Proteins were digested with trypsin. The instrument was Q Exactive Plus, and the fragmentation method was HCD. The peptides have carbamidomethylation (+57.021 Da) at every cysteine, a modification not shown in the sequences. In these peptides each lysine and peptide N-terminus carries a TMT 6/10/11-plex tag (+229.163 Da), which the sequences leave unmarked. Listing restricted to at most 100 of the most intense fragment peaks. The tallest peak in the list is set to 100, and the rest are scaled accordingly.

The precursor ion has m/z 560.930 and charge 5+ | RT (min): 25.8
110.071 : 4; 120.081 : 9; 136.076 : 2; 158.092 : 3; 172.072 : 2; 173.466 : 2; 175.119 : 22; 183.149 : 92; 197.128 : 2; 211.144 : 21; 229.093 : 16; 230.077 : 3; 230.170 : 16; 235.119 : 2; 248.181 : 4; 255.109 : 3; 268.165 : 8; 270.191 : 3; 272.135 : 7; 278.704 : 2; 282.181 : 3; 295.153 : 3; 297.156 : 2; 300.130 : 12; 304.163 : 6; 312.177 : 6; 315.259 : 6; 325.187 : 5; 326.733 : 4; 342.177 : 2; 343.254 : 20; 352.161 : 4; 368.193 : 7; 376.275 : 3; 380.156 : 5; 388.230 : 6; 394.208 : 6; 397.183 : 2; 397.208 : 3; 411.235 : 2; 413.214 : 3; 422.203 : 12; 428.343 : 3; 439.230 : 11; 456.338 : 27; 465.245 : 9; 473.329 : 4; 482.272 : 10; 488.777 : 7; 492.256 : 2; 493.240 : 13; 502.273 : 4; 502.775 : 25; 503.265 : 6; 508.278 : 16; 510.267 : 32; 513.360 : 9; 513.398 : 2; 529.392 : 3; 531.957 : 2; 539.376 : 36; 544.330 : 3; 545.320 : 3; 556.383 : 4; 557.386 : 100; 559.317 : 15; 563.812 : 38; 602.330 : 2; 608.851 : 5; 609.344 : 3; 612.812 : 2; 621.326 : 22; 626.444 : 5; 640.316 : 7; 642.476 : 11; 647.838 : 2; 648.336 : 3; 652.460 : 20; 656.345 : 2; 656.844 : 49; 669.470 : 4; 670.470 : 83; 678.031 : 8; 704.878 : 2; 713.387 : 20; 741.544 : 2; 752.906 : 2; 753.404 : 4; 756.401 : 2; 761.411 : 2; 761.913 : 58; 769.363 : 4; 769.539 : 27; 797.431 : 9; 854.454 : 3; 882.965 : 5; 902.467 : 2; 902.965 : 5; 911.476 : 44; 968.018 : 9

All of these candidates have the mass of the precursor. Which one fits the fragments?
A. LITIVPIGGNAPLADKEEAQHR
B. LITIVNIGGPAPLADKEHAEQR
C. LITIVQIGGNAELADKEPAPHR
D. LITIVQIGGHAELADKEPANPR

A
The b and y ions that match come to 22 for A, 20 for B, 8 for C and 8 for D.

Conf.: very likely
What each peak is:
  175.119 y1
  312.177 y2
  640.316 y5
  769.363 y6
  563.812 y7 2+
  621.326 y8 2+
  656.844 y9 2+
  713.387 y10 2+
  761.913 y11 2+
  508.278 y11 3+
  797.431 y12 2+
  531.957 y12 3+
  854.454 y13 2+
  882.965 y14 2+
  911.476 y15 2+
  968.018 y16 2+
  678.031 y17 3+
  343.254 b1
  456.338 b2
  557.386 b3
  670.470 b4
  769.539 b5
  158.092 y1-NH3
  295.153 y2-NH3
  612.812 y8-NH3 2+
  647.838 y9-H2O 2+
  648.336 y9-NH3 2+
  704.878 y10-NH3 2+
  752.906 y11-H2O 2+
  753.404 y11-NH3 2+
  902.467 y15-H2O 2+
  902.965 y15-NH3 2+
  539.376 b3-H2O
  652.460 b4-H2O
  315.259 a1
  428.343 a2
  529.392 a3
  642.476 a4
  741.544 a5
  172.072 int GN
  183.149 int PI-CO
  197.128 int VP
  211.144 int PI
  229.093 int GGN
  268.165 int PIG
  282.181 int APL
  300.130 int GGNA
  325.187 int PIGG
  342.177 int IGGN
  397.208 int PLAD
  439.230 int PIGGN
  510.267 int PIGGNA
  544.330 int ADK
  110.071 imm. H
  230.170 tag ion